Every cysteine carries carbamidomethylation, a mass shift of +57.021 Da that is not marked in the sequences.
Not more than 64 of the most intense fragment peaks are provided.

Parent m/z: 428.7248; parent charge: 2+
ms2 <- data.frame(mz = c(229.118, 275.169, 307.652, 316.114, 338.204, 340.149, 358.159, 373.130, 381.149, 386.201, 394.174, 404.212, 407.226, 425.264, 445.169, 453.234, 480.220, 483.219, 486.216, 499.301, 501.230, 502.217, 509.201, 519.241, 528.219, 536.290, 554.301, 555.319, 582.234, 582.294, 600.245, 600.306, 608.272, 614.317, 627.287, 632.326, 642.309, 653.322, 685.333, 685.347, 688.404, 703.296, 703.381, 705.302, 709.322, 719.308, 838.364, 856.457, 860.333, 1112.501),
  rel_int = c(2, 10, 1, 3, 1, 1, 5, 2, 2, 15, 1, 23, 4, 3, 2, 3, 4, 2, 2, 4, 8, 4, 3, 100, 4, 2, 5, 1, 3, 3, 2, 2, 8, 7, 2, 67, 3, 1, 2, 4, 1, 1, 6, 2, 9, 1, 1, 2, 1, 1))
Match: [Gln->pyro-Glu]-QILDEAGK
Est. probability: 99%
Modified residues: cyclisation to pyroglutamate on the N-terminus
Formula: C37H61N9O14
Theoretical neutral mass: 855.4338 Da
Share of listed intensity explained: 72%
Protein: Vinculin (VCL, P18206)
Species: Homo sapiens
Residues whose order the peaks leave open: Q1-I2, G7-K8
Labelled peaks:
229.118	internal LD
275.169	y3
316.114	internal DEA
338.204	b3
340.149	internal LDE-H2O
358.159	internal LDE
386.201	y4-H2O
404.212	y4
453.234	b4
501.230	y5-H2O
502.217	y5-NH3
519.241	y5
614.317	y6-H2O
632.326	y6
653.322	b6

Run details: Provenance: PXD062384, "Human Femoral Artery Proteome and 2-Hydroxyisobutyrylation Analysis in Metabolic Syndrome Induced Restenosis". Source species: Homo sapiens. Tissue ground in liquid nitrogen, lysed in Triton X-100 buffer with protease inhibitors, acetone precipitated, trypsin digested, reduced and alkylated, desalted on Strata X SPE; Khib peptide enrichment for the modification analysis; timsTOF Pro LC-MS/MS. Protein cleavage by trypsin. The instrument used was timsTOF Pro. Peaks come from MaxQuant's processed lists, in which most multiply charged fragments are given as 1+.